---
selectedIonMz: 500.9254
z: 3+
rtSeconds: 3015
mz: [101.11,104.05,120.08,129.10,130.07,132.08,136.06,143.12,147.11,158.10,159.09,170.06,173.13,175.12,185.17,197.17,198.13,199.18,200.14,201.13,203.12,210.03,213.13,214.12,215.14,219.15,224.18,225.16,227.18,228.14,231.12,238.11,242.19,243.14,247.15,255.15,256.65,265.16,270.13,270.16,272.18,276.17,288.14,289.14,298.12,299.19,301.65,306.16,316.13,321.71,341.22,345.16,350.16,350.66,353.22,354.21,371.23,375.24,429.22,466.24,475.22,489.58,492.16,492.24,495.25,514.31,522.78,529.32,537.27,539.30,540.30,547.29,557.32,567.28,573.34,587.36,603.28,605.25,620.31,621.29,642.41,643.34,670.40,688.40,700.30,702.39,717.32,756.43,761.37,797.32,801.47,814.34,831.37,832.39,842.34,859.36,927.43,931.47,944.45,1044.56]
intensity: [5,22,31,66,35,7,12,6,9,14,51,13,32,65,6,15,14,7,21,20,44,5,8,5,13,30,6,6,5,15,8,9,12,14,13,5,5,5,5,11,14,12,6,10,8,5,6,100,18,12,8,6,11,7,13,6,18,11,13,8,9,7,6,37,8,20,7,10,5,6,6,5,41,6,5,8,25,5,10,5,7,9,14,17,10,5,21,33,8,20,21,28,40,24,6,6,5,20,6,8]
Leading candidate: KLEWINN(-nh3)QWMR - 70%
Peak identities:
175.12 y1
306.16 y2
492.24 y3
620.31 y4
717.32 y5
831.37 y6
944.45 y7
242.19 b2
371.23 b3
557.32 b4
670.40 b5
289.14 y2-NH3
475.22 y3-NH3
238.11 y3-NH3++
603.28 y4-NH3
700.30 y5-NH3
814.34 y6-NH3
927.43 y7-NH3
224.18 b2-H2O
225.16 b2-NH3
353.22 b3-H2O
354.21 b3-NH3
539.30 b4-H2O
101.11 a1
529.32 a4
642.41 a5
495.25 parent-NH3+++
429.22 int(LEW)
104.05 immonium M
159.09 immonium W

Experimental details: Sample details: material: bacterial cells; medium: meat simulation medium; time: exponential growth phase. The proteins underwent trypsin digestion. Which instrument and fragmentation? Q Exactive HF-X and HCD.